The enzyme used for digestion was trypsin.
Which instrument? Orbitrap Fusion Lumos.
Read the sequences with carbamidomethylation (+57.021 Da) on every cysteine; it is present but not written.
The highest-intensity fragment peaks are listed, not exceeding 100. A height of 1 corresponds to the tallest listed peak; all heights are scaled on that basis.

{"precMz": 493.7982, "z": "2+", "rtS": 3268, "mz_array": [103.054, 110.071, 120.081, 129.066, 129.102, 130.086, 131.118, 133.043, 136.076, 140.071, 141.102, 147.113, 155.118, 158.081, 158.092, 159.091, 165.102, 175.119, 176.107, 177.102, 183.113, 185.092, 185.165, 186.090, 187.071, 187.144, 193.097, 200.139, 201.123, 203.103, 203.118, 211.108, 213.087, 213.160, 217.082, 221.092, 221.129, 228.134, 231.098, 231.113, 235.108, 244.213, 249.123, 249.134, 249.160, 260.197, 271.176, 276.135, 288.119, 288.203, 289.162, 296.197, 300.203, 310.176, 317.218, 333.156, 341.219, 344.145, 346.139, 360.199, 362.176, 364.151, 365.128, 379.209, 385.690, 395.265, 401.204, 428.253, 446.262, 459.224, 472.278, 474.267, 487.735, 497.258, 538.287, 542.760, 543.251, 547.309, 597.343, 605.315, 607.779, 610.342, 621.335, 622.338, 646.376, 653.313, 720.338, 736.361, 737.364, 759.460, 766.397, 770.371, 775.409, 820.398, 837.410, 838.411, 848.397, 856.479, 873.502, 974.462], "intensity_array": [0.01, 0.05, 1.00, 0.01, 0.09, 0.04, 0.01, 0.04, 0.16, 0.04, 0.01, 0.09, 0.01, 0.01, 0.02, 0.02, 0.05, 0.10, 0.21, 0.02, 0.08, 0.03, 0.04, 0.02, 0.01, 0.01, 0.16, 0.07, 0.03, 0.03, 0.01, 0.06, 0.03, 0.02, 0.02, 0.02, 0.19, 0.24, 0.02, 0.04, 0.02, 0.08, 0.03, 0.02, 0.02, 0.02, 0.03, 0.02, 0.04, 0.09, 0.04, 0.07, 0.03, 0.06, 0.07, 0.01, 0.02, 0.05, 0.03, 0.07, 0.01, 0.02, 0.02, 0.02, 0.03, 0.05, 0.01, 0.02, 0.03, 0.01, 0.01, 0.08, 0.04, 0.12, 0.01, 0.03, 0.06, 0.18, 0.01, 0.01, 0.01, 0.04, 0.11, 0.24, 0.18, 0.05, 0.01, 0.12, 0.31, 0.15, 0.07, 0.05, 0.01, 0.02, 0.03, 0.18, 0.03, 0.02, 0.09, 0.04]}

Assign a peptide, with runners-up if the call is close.
LNIVTEGLK, probability 99%

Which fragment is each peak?
ion	m/z
y1-H2O+	129.102
y1-NH3+	130.086
y1+	147.113
a2+	200.139
b2-NH3+	211.108
b2+	228.134
y2+	260.197
y3+	317.218
b3+	341.219
y4-H2O+	428.253
y4+	446.262
y5+	547.309
y6+	646.376
y7+	759.460
y8-NH3+	856.479
y8+	873.502
Probable second peptide in the scan: FTDFGEIR/2 at m/z 492.74, with y1+ 175.119, b2+ 249.123, y2+ 288.203, b3+ 364.151, y4+ 474.267, y5+ 621.335, y6+ 736.361, y7+ 837.410